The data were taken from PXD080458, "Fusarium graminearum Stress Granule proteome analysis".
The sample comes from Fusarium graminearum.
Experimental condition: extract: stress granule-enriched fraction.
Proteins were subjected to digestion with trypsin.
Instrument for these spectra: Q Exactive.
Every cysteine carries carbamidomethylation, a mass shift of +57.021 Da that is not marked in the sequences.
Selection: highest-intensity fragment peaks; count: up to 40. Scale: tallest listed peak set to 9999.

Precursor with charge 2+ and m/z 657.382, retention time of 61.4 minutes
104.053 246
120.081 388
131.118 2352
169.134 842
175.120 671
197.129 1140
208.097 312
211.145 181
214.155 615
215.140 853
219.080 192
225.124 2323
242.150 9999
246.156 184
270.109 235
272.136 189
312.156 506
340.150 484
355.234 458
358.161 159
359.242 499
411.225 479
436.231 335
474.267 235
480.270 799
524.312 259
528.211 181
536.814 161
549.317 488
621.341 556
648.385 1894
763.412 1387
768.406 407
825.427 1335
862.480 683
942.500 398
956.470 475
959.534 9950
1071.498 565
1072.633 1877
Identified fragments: y1 (175.120), y3 (436.231), y4 (549.317), y5 (648.385), y6 (763.412), y7 (862.480), y8 (959.534), y8++ (480.270), y9++ (536.814), b2 (242.150), b3 (355.234), y2-NH3 (272.136), y8-NH3 (942.500), b2-NH3 (225.124), a2 (214.155), int(PV-CO) (169.134), int(PV) (197.129), int(IP) (211.145), int(PVD) (312.156), int(PVDV) (411.225), int(PVDVL) (524.312), immonium F (120.081)
Proposed sequence: LQIPVDVLFNR
Confidence in the match: high, 99%
Other contenders: none in contention
Mods: none
Molecular formula: C61H100N16O16
Matched intensity: 75%
Residues whose order the peaks leave open: L1-Q2, F9-N10
Apparently also in the isolation window: ELDMGFFDIAR [z=2] - y2 (246.156), b3 (358.161), y3 (359.242), y4 (474.267), y5 (621.341), y6 (768.406), y7 (825.427), y8 (956.470), y9 (1071.498)